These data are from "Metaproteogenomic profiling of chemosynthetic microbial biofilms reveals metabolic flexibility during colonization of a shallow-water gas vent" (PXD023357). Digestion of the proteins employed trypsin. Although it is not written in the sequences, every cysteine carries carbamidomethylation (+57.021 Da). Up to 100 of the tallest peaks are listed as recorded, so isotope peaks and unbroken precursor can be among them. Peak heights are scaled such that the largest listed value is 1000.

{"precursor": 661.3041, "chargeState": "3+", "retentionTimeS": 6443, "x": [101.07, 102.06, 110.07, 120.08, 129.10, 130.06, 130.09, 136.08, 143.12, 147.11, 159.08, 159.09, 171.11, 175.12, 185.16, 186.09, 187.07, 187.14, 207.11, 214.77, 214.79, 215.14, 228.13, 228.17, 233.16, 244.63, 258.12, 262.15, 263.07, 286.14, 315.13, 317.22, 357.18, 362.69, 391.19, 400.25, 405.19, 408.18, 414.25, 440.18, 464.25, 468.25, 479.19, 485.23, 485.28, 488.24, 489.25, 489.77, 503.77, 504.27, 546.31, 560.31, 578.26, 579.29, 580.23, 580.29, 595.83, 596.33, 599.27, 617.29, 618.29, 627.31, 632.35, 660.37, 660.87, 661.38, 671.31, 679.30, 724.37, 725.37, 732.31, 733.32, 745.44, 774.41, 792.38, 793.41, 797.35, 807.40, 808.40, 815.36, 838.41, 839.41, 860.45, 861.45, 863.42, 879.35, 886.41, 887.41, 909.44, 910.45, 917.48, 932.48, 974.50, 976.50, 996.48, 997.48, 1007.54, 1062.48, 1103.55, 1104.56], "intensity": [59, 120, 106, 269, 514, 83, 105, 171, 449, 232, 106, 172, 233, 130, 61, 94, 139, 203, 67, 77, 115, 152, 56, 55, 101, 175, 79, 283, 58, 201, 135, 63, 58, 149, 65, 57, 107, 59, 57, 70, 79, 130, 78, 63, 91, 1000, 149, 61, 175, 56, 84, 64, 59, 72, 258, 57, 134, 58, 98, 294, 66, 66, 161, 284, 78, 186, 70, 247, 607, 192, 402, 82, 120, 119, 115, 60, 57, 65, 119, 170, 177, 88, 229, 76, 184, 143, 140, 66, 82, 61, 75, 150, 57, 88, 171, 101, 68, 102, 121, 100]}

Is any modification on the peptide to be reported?
Yes, the peptide is modified: oxidation on M11.

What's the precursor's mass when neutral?
1980.890 Da, obtained as 3 × (m/z − 1.00728).

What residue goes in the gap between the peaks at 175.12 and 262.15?
Between the peaks lies a gap of 87.03, matching serine (S), for which the residue mass is 87.03.

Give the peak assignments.
175.12 y1 | 262.15 y2 | 391.19 y3 | 488.24 y4 | 244.63 y4 2+ | 617.29 y5 | 732.31 y6 | 879.35 y7 | 440.18 y7 2+ | 228.17 b2 | 414.25 b3 | 485.28 b4 | 632.35 b5 | 745.44 b6 | 917.48 b8 | 1103.55 b10 | 599.27 y5-H2O | 408.18 y7-CH4SO 2+ | 286.14 int. LGD | 405.19 int. WAF | 102.06 imm(E) | 120.08 imm(F) | 159.09 imm(W) | 489.25 y4 13C | 618.29 y5 13C | 733.32 y6 13C

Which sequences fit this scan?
{"KVWAFLGDGEM[Oxidation]DEPESR": "firm"}

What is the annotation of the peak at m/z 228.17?
At m/z 228.17: b2, corresponding to the first 2 residues (KV), charge 1+.

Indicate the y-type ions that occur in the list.
y1, y2, y3, y4, y5, y6 and y7.